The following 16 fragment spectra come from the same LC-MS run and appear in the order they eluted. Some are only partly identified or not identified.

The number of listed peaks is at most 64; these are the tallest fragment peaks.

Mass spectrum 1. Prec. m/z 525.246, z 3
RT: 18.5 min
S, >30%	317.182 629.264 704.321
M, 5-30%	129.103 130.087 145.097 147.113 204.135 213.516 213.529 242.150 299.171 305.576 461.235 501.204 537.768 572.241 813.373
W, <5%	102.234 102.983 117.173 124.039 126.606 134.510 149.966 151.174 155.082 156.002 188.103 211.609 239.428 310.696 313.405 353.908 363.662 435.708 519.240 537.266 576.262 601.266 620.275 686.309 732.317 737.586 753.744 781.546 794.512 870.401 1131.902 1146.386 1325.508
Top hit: GDRGDAGP(ox)KGADGSP(ox)GK
Reliability: about even
Annotation: 629.264 -> b7; 317.182 -> y3; 704.321 -> y8; 501.204 -> b5; 242.150 -> internal-P(ox)K; 129.103 -> y1-H2O; 461.235 -> y5; 147.113 -> y1; 130.087 -> y1-NH3; 572.241 -> b6; 299.171 -> y3-H2O; 204.135 -> y2; 620.275 -> b14-H2O++; 870.401 -> b9; 537.266 -> y12++; 576.262 -> y6; 686.309 -> y8-H2O; 519.240 -> parent-H2O+++; 601.266 -> a7; 435.708 -> b9++

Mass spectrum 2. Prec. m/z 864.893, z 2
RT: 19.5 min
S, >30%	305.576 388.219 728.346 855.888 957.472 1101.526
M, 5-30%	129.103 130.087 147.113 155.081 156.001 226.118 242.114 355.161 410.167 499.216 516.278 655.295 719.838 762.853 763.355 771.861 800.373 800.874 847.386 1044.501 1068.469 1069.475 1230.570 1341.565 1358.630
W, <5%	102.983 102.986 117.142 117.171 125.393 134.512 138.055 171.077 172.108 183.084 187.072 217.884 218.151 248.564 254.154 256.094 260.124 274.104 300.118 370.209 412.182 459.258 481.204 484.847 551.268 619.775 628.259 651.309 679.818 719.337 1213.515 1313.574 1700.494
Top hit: EGSPGAEGSP(ox)GRDGAP(ox)GAK
Reliability: more likely than not
Annotation: 728.346 -> y16++; 388.219 -> y4; 855.888 -> parent-H2O++; 1101.526 -> y12; 957.472 -> y10; 516.278 -> y6; 1341.565 -> b15; 355.161 -> internal-PGAE; 147.113 -> y1; 410.167 -> b5-H2O; 1230.570 -> y13; 771.861 -> y17++; 499.216 -> b6; 242.114 -> internal-GSP; 719.838 -> y16-NH3++; 800.874 -> y18++ 13C; 1358.630 -> y15; 130.087 -> y1-NH3; 800.373 -> y18++; 763.355 -> y17-NH3++; 129.103 -> y1-H2O; 226.118 -> internal-PGA; 1044.501 -> y11; 762.853 -> y17-H2O++; 155.081 -> internal-PG; 628.259 -> b7; 370.209 -> y4-H2O; 1213.515 -> b13; 481.204 -> b6-H2O; 171.077 -> internal-P(ox)G; 1313.574 -> a15; 679.818 -> y15++; 218.151 -> y2; 256.094 -> b3-H2O; 651.309 -> y14++; 459.258 -> y5; 187.072 -> b2; 551.268 -> y12++; 274.104 -> b3; 719.337 -> y16-H2O++; 412.182 -> internal-PGAEG

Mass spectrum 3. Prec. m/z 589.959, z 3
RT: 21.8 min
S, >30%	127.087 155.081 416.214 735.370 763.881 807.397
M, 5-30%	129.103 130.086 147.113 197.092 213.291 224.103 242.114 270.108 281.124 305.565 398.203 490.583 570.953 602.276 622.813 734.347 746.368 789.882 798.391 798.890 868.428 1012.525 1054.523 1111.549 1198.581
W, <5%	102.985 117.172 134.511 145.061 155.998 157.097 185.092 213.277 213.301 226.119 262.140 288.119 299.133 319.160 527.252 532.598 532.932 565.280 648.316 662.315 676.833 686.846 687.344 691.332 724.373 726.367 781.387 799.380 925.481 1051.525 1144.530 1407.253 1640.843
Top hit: unknown

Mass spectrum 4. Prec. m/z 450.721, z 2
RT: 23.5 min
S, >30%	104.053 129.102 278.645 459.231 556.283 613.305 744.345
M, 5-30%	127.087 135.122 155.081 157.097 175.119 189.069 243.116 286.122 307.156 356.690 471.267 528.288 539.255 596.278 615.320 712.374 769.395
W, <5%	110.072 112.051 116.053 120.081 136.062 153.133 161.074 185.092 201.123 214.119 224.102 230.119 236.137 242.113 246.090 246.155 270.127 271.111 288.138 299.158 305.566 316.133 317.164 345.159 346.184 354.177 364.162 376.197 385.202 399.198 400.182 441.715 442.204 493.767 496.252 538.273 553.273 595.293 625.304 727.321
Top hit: MGPSGPAGAR
Reliability: almost certain
Monoisotopic mass: 899.4283 Da; Explained intensity: 28%; Bonds covered: 7 of 9; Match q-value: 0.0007; Peptide ends: one end was not made by the enzyme
Annotation: 104.053 -> immonium M; 615.320 -> y7; 528.288 -> y6; 356.690 -> y8++; 769.395 -> y9; 471.267 -> y5; 189.069 -> b2; 175.119 -> y1; 286.122 -> b3; 712.374 -> y8; 161.074 -> a2; 242.113 -> internal-GPS; 442.204 -> parent-NH3++; 385.202 -> y9++; 224.102 -> internal-GPS-H2O; 441.715 -> parent-H2O++; 299.158 -> y7-H2O++; 236.137 -> y5++; 246.155 -> y2; 376.197 -> y9-H2O++

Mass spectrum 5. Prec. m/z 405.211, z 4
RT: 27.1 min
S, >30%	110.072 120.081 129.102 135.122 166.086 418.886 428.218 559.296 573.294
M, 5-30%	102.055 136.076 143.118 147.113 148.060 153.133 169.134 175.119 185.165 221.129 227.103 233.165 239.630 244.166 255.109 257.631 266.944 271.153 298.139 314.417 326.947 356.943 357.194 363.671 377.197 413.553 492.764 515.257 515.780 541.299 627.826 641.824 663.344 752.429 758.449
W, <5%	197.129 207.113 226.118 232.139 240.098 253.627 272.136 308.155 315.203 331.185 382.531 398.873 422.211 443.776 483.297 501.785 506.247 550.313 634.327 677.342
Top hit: DRPHEGTRPVHAVF
Reliability: more likely than not
Annotation: 110.072 -> immonium H; 120.081 -> immonium F; 573.294 -> b10++; 166.086 -> y1; 428.218 -> b11+++; 641.824 -> b11++; 169.134 -> internal-PV-CO; 102.055 -> immonium E; 255.109 -> b2-NH3; 506.247 -> b4; 253.627 -> b4++; 382.531 -> b10+++; 677.342 -> b12++; 272.136 -> b2; 197.129 -> internal-PV

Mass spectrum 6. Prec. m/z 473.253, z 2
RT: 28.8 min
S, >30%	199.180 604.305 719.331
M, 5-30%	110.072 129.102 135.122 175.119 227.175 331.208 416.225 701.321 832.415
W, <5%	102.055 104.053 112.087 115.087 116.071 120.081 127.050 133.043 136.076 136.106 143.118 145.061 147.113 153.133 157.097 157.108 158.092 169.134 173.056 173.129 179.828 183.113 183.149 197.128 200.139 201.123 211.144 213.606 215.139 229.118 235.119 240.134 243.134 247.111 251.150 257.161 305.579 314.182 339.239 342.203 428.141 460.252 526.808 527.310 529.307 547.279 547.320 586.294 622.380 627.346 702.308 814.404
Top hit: LIDGSEGVR
Reliability: almost certain
Monoisotopic mass: 944.4927 Da; Explained intensity: 79%; Bonds covered: 7 of 8; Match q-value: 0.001; Peptide ends: one end was not made by the enzyme
Annotation: 719.331 -> y7; 199.180 -> a2; 604.305 -> y6; 832.415 -> y8; 227.175 -> b2; 129.102 -> internal-GV-CO; 175.119 -> y1; 331.208 -> y3; 701.321 -> y7-H2O; 702.308 -> y7-NH3; 314.182 -> y3-NH3; 547.279 -> y5; 158.092 -> y1-NH3; 460.252 -> y4; 201.123 -> internal-ID-CO; 229.118 -> internal-ID; 127.050 -> internal-GS-H2O; 102.055 -> immonium E; 342.203 -> b3; 586.294 -> y6-H2O; 157.097 -> internal-GV; 814.404 -> y8-H2O; 157.108 -> y1-H2O; 145.061 -> internal-GS; 257.161 -> y2-NH3; 112.087 -> immonium R-NH3; 173.056 -> internal-DG

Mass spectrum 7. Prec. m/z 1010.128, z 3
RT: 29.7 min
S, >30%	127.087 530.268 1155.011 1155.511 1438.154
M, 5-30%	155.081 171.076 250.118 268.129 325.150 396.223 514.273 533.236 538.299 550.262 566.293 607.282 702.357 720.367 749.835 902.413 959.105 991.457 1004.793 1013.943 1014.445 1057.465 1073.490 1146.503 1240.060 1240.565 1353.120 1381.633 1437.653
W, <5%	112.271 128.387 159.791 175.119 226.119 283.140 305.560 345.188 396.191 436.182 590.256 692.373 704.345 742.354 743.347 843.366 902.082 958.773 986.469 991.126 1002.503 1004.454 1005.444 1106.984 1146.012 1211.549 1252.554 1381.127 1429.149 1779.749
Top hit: GPP(ox)GPQGLPGQP(ox)GTAGEP(ox)GRDGNPGSDGQP(ox)GR
Reliability: less likely
Annotation: 1155.511 -> y24++ 13C; 127.087 -> a2; 1155.011 -> y24++; 530.268 -> y5; 720.367 -> b8; 155.081 -> b2; 1014.445 -> y21++ 13C; 1240.565 -> y26++ 13C; 1437.653 -> y30++; 1013.943 -> y21++; 702.357 -> b8-H2O; 749.835 -> y15++; 1057.465 -> y11; 550.262 -> b6; 1240.060 -> y26++; 1146.503 -> y24-NH3++; 1004.793 -> parent-NH3+++ 13C; 607.282 -> b7; 250.118 -> b3-H2O; 325.150 -> b4; 171.076 -> internal-P(ox)G; 268.129 -> b3; 396.223 -> internal-PQGL; 533.236 -> b6-NH3; 566.293 -> internal-P(ox)GPQGL; 991.126 -> y31+++; 1002.503 -> b11; 1429.149 -> y30-NH3++; 692.373 -> a8; 283.140 -> internal-GPQ; 1381.127 -> y29++; 986.469 -> b21++; 1004.454 -> parent-NH3+++; 590.256 -> b7-NH3; 958.773 -> y30+++; 175.119 -> y1; 1211.549 -> y25++; 1146.012 -> y24-H2O++; 345.188 -> y3; 226.119 -> internal-PQ

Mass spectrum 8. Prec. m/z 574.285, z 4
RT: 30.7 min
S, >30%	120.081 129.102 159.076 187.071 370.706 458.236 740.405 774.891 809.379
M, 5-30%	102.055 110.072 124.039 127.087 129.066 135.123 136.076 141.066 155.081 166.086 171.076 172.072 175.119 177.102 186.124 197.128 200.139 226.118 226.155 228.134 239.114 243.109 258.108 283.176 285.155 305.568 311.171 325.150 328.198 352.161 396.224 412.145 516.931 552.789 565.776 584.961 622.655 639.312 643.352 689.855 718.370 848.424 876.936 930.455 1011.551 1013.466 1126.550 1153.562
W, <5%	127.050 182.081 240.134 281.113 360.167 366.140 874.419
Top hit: GEAGNIGFP(ox)GPKGPSGDPGKPGER
Reliability: highly likely
Monoisotopic mass: 2293.1087 Da; Explained intensity: 71%; Bonds covered: 14 of 23; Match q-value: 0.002
Annotation: 370.706 -> y7++; 458.236 -> y4; 187.071 -> b2; 774.891 -> y16++; 740.405 -> y7; 159.076 -> a2; 120.081 -> immonium F; 516.931 -> y16+++; 175.119 -> y1; 876.936 -> y18++; 243.109 -> internal-AGN; 1013.466 -> b11; 584.961 -> y18+++; 283.176 -> internal-GPK; 643.352 -> y6; 412.145 -> b5-NH3; 200.139 -> internal-NI-CO; 396.224 -> internal-P(ox)GPK; 186.124 -> internal-KG; 172.072 -> internal-GN; 226.155 -> internal-PK; 689.855 -> y14++; 258.108 -> b3; 102.055 -> immonium E; 228.134 -> internal-NI; 639.312 -> b14-H2O++; 1153.562 -> y12; 171.076 -> internal-P(ox)G; 155.081 -> internal-GP; 129.066 -> internal-AG; 127.087 -> internal-GP-CO; 622.655 -> y19+++; 285.155 -> y5-NH3++; 848.424 -> y17++; 718.370 -> y15++

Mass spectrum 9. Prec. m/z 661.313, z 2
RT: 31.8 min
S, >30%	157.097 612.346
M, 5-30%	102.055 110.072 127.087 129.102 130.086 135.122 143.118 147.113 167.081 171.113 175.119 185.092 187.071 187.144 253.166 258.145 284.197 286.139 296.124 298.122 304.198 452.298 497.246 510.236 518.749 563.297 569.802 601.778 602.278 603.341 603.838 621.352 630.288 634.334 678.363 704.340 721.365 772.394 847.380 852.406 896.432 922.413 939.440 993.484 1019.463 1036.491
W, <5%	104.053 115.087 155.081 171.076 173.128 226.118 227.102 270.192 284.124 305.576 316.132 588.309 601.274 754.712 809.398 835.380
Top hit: VGEPSMSAMQR(cit)K
Reliability: more likely than not
Next best: VGEPSMSAMQ(deam)RK, less likely
Too few site-determining ions to place the modification firmly.
Annotation (best match): 157.097 -> b2; 518.749 -> y9++; 102.055 -> immonium E; 510.236 -> y9-NH3++; 147.113 -> y1; 721.365 -> y6; 1036.491 -> y9; 129.102 -> a2; 939.440 -> y8; 286.139 -> b3; 852.406 -> y7; 704.340 -> y6-NH3; 1019.463 -> y9-NH3; 922.413 -> y8-NH3; 563.297 -> y4; 634.334 -> y5; 130.086 -> y1-NH3; 258.145 -> a3; 304.198 -> y2; 298.122 -> internal-PSM-H2O; 835.380 -> y7-NH3; 104.053 -> immonium M; 316.132 -> internal-PSM; 284.124 -> internal-GEP

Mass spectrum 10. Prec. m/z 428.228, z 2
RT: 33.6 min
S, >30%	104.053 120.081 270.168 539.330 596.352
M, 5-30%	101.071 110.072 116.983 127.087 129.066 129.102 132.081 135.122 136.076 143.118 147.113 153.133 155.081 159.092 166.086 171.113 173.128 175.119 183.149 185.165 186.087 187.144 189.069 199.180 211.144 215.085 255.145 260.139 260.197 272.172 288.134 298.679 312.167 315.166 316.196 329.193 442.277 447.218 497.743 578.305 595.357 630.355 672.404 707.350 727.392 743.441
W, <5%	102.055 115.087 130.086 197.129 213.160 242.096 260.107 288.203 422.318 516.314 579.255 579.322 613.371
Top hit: GAMGPLGPR
Reliability: almost certain
Monoisotopic mass: 854.4433 Da; Explained intensity: 57%; Bonds covered: 7 of 8; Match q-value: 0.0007; Peptide ends: one end was not made by the enzyme
Annotation: 596.352 -> y6; 104.053 -> immonium M; 539.330 -> y5; 270.168 -> y5++; 329.193 -> y3; 727.392 -> y7; 101.071 -> a2; 129.066 -> b2; 175.119 -> y1; 442.277 -> y4; 143.118 -> internal-LG-CO; 183.149 -> internal-PL-CO; 127.087 -> internal-GP-CO; 155.081 -> internal-GP; 171.113 -> internal-LG; 272.172 -> y2; 189.069 -> internal-MG; 312.167 -> y3-NH3; 298.679 -> y6++; 255.145 -> y2-NH3; 211.144 -> internal-PL; 579.322 -> y6-NH3; 242.096 -> b3-H2O; 260.107 -> b3

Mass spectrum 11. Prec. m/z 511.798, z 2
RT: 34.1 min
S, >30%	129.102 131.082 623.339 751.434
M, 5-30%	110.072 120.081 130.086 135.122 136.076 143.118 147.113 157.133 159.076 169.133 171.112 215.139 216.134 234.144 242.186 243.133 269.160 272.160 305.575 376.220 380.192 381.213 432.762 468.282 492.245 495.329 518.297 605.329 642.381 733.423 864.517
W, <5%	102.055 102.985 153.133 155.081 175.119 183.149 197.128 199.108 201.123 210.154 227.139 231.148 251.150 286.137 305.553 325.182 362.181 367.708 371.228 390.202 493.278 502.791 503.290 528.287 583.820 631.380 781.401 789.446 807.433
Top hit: SAIKIEFSK
Reliability: almost certain
Monoisotopic mass: 1021.5808 Da; Explained intensity: 79%; Bonds covered: 7 of 8; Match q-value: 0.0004; Peptide ends: one end was not made by the enzyme
Annotation: 129.102 -> y1-H2O; 623.339 -> y5; 751.434 -> y6; 131.082 -> a2; 147.113 -> y1; 159.076 -> b2; 381.213 -> y3; 234.144 -> y2; 130.086 -> y1-NH3; 864.517 -> y7; 376.220 -> y6++; 242.186 -> internal-IK; 120.081 -> immonium F; 243.133 -> internal-IE; 432.762 -> y7++; 642.381 -> b6; 216.134 -> y2-H2O; 215.139 -> internal-IE-CO; 272.160 -> b3; 492.245 -> y4-H2O; 468.282 -> y8++; 605.329 -> y5-H2O; 518.297 -> internal-KIEF; 733.423 -> y6-H2O; 495.329 -> b5-H2O; 367.708 -> y6-NH3++; 102.055 -> immonium E; 390.202 -> internal-IEF; 371.228 -> internal-KIE; 503.290 -> parent-H2O++ 13C; 789.446 -> b7; 502.791 -> parent-H2O++

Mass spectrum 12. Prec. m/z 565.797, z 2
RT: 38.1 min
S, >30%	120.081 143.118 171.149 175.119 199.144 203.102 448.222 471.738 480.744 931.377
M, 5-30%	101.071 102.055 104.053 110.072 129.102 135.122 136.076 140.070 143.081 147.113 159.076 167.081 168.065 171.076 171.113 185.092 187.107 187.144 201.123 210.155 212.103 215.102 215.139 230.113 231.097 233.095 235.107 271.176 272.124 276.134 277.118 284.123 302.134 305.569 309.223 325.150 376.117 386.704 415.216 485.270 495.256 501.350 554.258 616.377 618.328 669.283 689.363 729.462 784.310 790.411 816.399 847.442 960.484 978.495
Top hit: GLP(ox)GTAGLP(ox)GMK
Reliability: more likely than not
Next best: GLP(ox)GTAGLPGM(ox)K, less likely
Too few site-determining ions to place the modification firmly.
Annotation (best match): 448.222 -> y4; 480.744 -> y10++; 143.118 -> a2; 471.738 -> y10-H2O++; 618.328 -> y6; 129.102 -> y1-H2O; 689.363 -> y7; 104.053 -> immonium M; 790.411 -> y8; 960.484 -> y10; 147.113 -> y1; 386.704 -> y8-H2O++; 272.124 -> internal-P(ox)GT; 230.113 -> internal-GTA; 212.103 -> internal-GTA-H2O; 495.256 -> b6-H2O; 171.113 -> b2; 415.216 -> y9-H2O++

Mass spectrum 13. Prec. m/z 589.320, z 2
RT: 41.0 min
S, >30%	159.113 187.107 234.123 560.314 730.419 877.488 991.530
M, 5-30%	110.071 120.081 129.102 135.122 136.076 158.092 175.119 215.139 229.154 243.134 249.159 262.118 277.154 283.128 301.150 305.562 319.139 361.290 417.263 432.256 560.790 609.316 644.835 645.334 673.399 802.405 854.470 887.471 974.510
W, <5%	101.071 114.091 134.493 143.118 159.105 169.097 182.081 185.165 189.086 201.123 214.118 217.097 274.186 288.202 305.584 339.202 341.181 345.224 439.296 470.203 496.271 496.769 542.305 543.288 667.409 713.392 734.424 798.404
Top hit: SVNFGIQSAVR
Reliability: almost certain
Monoisotopic mass: 1176.6251 Da; Explained intensity: 68%; Bonds covered: 9 of 10; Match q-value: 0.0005; Peptide ends: one end was not made by the enzyme
Annotation: 159.113 -> a2; 730.419 -> y7; 991.530 -> y9; 560.314 -> y5; 187.107 -> b2; 877.488 -> y8; 234.123 -> internal-NF-CO; 301.150 -> b3; 120.081 -> immonium F; 432.256 -> y4; 175.119 -> y1; 673.399 -> y6; 262.118 -> internal-NF; 974.510 -> y9-NH3; 319.139 -> internal-NFG; 158.092 -> y1-NH3; 345.224 -> y3; 101.071 -> immonium Q; 214.118 -> internal-VN; 274.186 -> y2; 713.392 -> y7-NH3; 496.769 -> y9++ 13C; 542.305 -> y5-H2O; 496.271 -> y9++; 169.097 -> b2-H2O; 543.288 -> y5-NH3

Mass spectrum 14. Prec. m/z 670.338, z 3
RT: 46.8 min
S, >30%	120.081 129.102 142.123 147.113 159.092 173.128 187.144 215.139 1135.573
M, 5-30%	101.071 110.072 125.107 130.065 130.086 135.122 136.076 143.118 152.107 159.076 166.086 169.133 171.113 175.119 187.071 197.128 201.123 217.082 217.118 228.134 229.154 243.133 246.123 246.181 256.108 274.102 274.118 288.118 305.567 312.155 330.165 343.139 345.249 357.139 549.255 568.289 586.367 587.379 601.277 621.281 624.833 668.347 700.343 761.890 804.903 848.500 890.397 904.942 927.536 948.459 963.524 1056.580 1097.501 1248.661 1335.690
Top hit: LTDASWSIGDDNFNKVVK
Reliability: almost certain
Monoisotopic mass: 2007.9902 Da; Explained intensity: 68%; Bonds covered: 12 of 17; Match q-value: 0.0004; Peptide ends: one end was not made by the enzyme
Annotation: 187.144 -> a2; 159.092 -> immonium W; 215.139 -> b2; 1135.573 -> y10; 129.102 -> y1-H2O; 147.113 -> y1; 173.128 -> y3++; 120.081 -> immonium F; 312.155 -> b3-H2O; 246.181 -> y2; 330.165 -> b3; 217.082 -> internal-TD; 143.118 -> internal-IG-CO; 274.118 -> internal-SW; 197.128 -> b2-H2O; 130.086 -> y1-NH3; 171.113 -> internal-IG; 668.347 -> y12++; 201.123 -> internal-SI; 1335.690 -> y12; 246.123 -> internal-SW-CO; 948.459 -> y17++; 568.289 -> y10++; 1248.661 -> y11; 288.118 -> internal-TDA; 274.102 -> internal-DAS; 159.076 -> internal-AS; 624.833 -> y11++; 804.903 -> y14++; 848.500 -> y7; 963.524 -> y8; 187.071 -> internal-DA; 229.154 -> y2-NH3; 345.249 -> y3; 256.108 -> internal-SW-H2O

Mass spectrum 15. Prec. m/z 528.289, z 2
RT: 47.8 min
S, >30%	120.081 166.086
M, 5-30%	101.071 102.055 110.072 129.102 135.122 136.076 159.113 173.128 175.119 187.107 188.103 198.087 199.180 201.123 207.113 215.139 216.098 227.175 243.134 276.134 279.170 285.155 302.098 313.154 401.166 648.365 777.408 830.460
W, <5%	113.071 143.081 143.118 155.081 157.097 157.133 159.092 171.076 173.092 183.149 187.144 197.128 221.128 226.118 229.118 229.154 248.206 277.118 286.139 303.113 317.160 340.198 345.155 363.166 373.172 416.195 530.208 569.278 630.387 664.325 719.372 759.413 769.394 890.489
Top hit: none found

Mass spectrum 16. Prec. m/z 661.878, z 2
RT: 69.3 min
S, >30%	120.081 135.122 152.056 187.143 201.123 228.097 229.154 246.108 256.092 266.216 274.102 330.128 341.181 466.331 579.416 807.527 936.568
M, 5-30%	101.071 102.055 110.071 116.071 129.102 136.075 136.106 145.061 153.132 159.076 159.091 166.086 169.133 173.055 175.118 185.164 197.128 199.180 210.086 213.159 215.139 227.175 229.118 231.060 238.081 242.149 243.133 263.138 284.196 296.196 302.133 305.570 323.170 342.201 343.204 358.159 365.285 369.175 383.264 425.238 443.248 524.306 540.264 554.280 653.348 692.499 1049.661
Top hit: DGTIEDIITVLK(+6)
Reliability: almost certain
Monoisotopic mass: 1321.7436 Da; Explained intensity: 44%; Bonds covered: 10 of 11; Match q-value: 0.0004
Annotation: 936.568 -> y8; 274.102 -> b3; 256.092 -> b3-H2O; 466.331 -> y4; 807.527 -> y7; 266.216 -> y2; 135.122 -> y1-H2O; 579.416 -> y5; 246.108 -> a3; 153.132 -> y1; 1049.661 -> y9; 369.175 -> b4-H2O; 358.159 -> internal-IED; 173.055 -> b2; 365.285 -> y3; 692.499 -> y6; 145.061 -> a2; 136.106 -> y1-NH3; 342.201 -> internal-DII; 102.055 -> immonium E; 443.248 -> internal-DIIT

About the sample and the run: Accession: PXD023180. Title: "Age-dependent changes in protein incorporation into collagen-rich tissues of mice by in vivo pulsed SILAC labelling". Source organism: Mus musculus. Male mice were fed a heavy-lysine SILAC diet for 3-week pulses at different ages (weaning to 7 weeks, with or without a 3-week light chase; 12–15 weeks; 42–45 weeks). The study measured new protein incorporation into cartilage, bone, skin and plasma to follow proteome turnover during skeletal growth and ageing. Sample conditions: treatment: pulsed SILAC heavy lysine diet. Proteins were subjected to digestion with trypsin. Fragmentation technique: HCD.